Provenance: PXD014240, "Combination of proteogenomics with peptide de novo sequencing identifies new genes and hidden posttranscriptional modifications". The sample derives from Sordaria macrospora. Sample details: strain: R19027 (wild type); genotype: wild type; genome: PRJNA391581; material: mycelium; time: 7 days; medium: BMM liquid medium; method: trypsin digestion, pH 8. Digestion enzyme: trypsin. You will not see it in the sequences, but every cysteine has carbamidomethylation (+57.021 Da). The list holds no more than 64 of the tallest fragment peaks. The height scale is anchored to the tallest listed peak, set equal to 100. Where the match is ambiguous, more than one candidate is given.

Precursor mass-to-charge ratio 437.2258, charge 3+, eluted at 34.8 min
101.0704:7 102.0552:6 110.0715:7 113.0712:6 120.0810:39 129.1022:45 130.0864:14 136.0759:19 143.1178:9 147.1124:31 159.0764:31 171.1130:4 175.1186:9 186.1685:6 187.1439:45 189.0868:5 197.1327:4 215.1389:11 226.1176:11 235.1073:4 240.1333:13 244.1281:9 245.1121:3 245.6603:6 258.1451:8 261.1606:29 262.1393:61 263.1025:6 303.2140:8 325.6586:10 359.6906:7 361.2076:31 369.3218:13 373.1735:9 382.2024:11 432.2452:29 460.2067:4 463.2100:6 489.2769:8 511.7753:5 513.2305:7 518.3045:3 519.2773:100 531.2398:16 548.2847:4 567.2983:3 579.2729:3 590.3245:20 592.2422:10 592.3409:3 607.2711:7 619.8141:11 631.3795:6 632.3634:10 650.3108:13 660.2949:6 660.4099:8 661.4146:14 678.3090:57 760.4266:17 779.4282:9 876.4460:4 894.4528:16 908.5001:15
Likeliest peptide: ASEKDFLSAVDK (confident, 99%)
Calculated monoisotopic mass: 1308.6561 Da | Error: -0.4 ppm | Backbone bonds with an ion: 11 of 11 | Protein match: 26S proteasome regulatory subunit 7 homolog (SMACR_00604, A0A8S8ZNW1) | Termini: one end was not made by the enzyme | Order not fixed by the main ion series: none
Annotated peaks: imm(E) = 102.0552 | imm(F) = 120.0810 | y1-18 = 129.1022 | y1-17 = 130.0864 | internal-AV-28 = 143.1178 | y1 = 147.1124 | b2 = 159.0764 | internal-AV = 171.1130 | internal-DF-28 = 235.1073 | internal-EK-18 = 240.1333 | y2-18 = 244.1281 | y2-17 = 245.1121 | internal-EK = 258.1451 | internal-FL = 261.1606 | y2 = 262.1393 | internal-DF = 263.1025 | y3 = 361.2076 | internal-EKD = 373.1735 | y4 = 432.2452 | internal-SEKD = 460.2067 | y9^2 = 511.7753 | b5-18 = 513.2305 | y5 = 519.2773 | b5 = 531.2398 | y10-18^2 = 567.2983 | y11^2 = 619.8141 | y6 = 632.3634 | a6 = 650.3108 | b6-18 = 660.2949 | b6 = 678.3090 | y7 = 779.4282 | y8-18 = 876.4460 | y8 = 894.4528